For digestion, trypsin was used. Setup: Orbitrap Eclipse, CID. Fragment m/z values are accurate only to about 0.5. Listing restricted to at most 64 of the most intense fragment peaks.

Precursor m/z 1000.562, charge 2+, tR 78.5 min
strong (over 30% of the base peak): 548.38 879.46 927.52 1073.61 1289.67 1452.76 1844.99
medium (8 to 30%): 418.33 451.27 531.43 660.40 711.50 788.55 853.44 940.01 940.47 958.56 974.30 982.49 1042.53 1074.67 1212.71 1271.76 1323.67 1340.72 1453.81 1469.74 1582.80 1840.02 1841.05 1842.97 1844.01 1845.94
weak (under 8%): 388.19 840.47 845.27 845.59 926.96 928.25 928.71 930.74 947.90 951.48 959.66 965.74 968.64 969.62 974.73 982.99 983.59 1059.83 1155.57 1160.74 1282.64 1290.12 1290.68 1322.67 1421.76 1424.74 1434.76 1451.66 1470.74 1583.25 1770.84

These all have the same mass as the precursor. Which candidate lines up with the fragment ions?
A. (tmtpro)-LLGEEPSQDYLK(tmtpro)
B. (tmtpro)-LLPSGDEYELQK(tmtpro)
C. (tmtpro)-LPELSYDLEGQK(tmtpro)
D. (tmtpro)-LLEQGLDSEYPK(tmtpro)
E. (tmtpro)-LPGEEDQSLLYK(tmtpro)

It is D, (tmtpro)-LLEQGLDSEYPK(tmtpro). Counting the matched b and y ions gives 5 for A, 6 for B, 4 for C, 21 for D and 7 for E.

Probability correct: 99%
Peak assignments: 451.27 -> y1, 548.38 -> y2, 711.50 -> y3, 840.47 -> y4, 927.52 -> y5, 1042.53 -> y6, 1155.57 -> y7, 1212.71 -> y8, 1340.72 -> y9, 1469.74 -> y10, 1582.80 -> y11, 418.33 -> b1, 531.43 -> b2, 660.40 -> b3, 788.55 -> b4, 845.59 -> b5, 958.56 -> b6, 1073.61 -> b7, 1160.74 -> b8, 1289.67 -> b9, 1452.76 -> b10, 1322.67 -> y9-H2O, 1323.67 -> y9-NH3, 1451.66 -> y10-H2O, 940.47 -> b6-H2O, 1271.76 -> b9-H2O, 1434.76 -> b10-H2O, 1424.74 -> a10, 959.66 -> b6+i, 1074.67 -> b7+i, 1453.81 -> b10+i, 1470.74 -> y10+i